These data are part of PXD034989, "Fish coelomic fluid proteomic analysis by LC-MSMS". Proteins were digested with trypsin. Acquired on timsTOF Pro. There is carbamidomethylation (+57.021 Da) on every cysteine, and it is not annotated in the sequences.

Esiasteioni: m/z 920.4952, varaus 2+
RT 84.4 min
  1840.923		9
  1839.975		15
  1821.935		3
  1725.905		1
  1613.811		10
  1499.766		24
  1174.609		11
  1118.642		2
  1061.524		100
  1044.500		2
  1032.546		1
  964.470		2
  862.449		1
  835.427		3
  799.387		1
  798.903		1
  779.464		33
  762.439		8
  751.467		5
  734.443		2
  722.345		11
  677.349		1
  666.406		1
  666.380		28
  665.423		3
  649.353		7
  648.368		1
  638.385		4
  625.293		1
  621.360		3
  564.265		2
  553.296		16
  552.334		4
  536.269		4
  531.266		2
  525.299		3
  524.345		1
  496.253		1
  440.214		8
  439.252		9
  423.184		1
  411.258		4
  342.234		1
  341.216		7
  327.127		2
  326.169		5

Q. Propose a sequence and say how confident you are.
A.
1. ILNPDLIPELPESSFR (very high)

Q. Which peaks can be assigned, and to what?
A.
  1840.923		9 ?
  1839.975		15 p
  1821.935		3 ?
  1725.905		1 ?
  1613.811		10 y_14
  1499.766		24 y_13
  1174.609		11 y_10
  1118.642		2 b_10
  1061.524		100 y_9
  1044.500		2 y_9-17
  1032.546		1 ?
  964.470		2 y_8
  862.449		1 ?
  835.427		3 y_7
  799.387		1 ?
  798.903		1 y_14-17^2+
  779.464		33 b_7
  762.439		8 b_7-17
  751.467		5 a_7
  734.443		2 ?
  722.345		11 y_6
  677.349		1 ?
  666.406		1 ?
  666.380		28 b_6
  665.423		3 ?
  649.353		7 b_6-17
  648.368		1 b_6-18
  638.385		4 a_6
  625.293		1 y_5
  621.360		3 ?
  564.265		2 ?
  553.296		16 b_5
  552.334		4 ?
  536.269		4 b_5-17
  531.266		2 y_9^2+
  525.299		3 a_5
  524.345		1 ?
  496.253		1 y_4
  440.214		8 internal LNPD
  439.252		9 internal PDLI
  423.184		1 ?
  411.258		4 ?
  342.234		1 ?
  341.216		7 b_3
  327.127		2 internal NPD
  326.169		5 internal PDL

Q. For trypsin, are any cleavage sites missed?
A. No missed cleavages.

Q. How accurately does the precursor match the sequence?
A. By calculation the m/z is 920.4962, which means an error of -1.1 ppm.